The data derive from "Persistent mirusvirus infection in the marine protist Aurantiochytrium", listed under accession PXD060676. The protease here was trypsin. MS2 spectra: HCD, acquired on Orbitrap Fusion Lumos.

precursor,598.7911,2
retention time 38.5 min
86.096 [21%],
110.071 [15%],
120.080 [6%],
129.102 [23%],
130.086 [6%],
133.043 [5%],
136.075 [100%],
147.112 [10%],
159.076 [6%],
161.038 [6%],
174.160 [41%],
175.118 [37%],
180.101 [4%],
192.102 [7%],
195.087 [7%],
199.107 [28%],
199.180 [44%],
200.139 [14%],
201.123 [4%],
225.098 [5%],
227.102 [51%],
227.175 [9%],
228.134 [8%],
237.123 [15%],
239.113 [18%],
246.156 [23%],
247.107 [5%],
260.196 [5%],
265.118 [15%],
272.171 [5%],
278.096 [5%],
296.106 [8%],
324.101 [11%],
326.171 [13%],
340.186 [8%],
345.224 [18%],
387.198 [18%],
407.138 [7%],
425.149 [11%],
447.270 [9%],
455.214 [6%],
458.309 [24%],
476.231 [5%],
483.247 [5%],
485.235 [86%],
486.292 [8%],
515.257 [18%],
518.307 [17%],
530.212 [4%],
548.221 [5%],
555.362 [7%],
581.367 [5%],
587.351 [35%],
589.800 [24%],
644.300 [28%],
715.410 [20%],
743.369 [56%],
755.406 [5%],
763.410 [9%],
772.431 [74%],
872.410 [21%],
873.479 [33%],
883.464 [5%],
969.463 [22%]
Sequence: GCYTGQEIVAR, possible, 50%; or GCYTGQELVAR, possible, 50%
The sequence fits with Ile and with Leu.
Observed mass: 1195.568 Da
Fragment matches (first sequence): 86.096 [imm(L/I)]; 133.043 [a2]; 136.075 [imm(Y)]; 161.038 [b2]; 175.118 [y1]; 246.156 [y2]; 296.106 [a3]; 324.101 [b3]; 345.224 [y3]; 407.138 [b4-H2O]; 425.149 [b4]; 458.309 [y4]; 587.351 [y5]; 715.410 [y6]; 755.406 [y7-NH3]; 772.431 [y7]; 873.479 [y8]